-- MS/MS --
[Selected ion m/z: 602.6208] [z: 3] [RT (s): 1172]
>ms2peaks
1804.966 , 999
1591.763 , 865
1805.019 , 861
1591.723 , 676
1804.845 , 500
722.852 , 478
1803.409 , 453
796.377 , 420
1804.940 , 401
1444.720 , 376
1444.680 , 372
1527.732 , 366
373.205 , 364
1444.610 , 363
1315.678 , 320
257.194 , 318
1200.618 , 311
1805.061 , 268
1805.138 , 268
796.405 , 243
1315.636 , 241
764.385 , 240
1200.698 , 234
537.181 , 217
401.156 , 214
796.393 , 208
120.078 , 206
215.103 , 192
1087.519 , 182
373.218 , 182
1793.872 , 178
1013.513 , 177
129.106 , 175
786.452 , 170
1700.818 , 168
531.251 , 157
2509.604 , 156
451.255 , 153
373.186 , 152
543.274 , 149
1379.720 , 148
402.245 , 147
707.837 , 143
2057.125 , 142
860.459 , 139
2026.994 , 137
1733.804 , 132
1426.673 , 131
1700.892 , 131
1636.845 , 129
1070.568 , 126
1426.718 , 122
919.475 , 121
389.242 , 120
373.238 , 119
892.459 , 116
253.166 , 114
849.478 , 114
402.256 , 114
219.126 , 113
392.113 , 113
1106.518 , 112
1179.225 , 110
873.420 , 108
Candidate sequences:
#1 DVM(+15.99)EDAVEDRLDRNL 99%
Mods: oxidation on M3
Mass error: +8.0 ppm
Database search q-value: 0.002
From protein: Syntaxin-binding protein 2 (STXBP2, Q15833)
Taxon: Homo sapiens
Measured neutral mass: 1804.841 Da
Residues the ladder does not order: D1-V2, A6-E8, R10-D12, R13-L15
Assignments:
b2: 215.103
int. M(+15.99)ED: 392.113
y3: 402.245
y7++: 451.255
y13+++: 531.251
y12++: 722.852
y6: 786.452
y13++: 796.377
y8-NH3: 1013.513
y10: 1200.618
y11: 1315.678
y12-H2O: 1426.673
y12: 1444.720
y13-CH4SO: 1527.732
y13: 1591.723

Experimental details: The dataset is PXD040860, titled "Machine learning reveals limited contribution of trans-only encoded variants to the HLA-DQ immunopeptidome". Taxon: Homo sapiens. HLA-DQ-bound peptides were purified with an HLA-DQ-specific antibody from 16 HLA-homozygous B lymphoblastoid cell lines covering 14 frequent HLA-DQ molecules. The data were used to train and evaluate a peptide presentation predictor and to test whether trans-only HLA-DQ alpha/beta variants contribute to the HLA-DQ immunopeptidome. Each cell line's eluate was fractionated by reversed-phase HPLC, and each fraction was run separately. Conditions of this sample: run type: fraction series; strain: IHW09063; material: HLA-homozygous B lymphoblastoid cells; medium: RPMI with 15% fetal bovine serum and sodium pyruvate; extract: HLA-DQ-bound peptides (SPVL3 antibody affinity eluate); fraction: RP-HPLC fraction 22. Note that the peptides were measured with no protease digestion. MS instrument: TripleTOF 5600.